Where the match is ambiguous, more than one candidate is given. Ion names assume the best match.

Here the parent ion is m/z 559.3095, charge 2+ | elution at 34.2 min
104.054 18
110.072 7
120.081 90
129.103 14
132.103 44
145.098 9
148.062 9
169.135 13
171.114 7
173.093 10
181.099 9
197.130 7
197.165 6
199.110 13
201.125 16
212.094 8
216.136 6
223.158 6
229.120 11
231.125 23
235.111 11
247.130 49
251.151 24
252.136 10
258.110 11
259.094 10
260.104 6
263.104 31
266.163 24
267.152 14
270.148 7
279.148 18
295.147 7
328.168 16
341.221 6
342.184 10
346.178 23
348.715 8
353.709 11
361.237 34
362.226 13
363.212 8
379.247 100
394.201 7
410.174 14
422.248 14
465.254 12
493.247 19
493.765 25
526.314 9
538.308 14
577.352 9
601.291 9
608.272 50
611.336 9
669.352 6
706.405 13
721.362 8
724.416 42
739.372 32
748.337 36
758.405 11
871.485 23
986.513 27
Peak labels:
y(1)	132.103
y(2)	247.130
y(3)	394.201
y(6)	739.372
b(2)	266.163
b(3)	379.247
b(5)	577.352
b(6)	724.416
b(7)	871.485
b(8)	986.513
b(8) 2+	493.765
y(2)-H2O	229.120
y(6)-H2O	721.362
b(3)-H2O	361.237
b(3)-NH3	362.226
b(6)-H2O	706.405
b(6)-H2O 2+	353.709
int PT-CO	171.114
int PT-H2O	181.099
int PT	199.110
int HI-CO	223.158
int FD-CO	235.111
int HI	251.151
int FD	263.104
int FF-CO	267.152
int FF	295.147
int PTF-H2O	328.168
int PTF	346.178
int FFD	410.174
int PTFF	493.247
int PTFFD	608.272
H immonium	110.072
F immonium	120.081
Top candidate: KHIPTFFDL, probability 0.50; or KHIPTFFDI, probability 0.50
The sequence fits with Ile and with Leu.

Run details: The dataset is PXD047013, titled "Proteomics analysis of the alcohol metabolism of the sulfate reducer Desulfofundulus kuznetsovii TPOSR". Sample source (organism): Desulfofundulus sp. TPOSR. Sample conditions: strain: TPOSR (DSM 110707); genome: GCF_011393055.1; material: cells; treatment: methanol (20 mM) as electron donor; time: mid-exponential phase. Digestion of the proteins employed trypsin. For these measurements the instrument was Orbitrap Exploris 480 and fragmentation was done by HCD.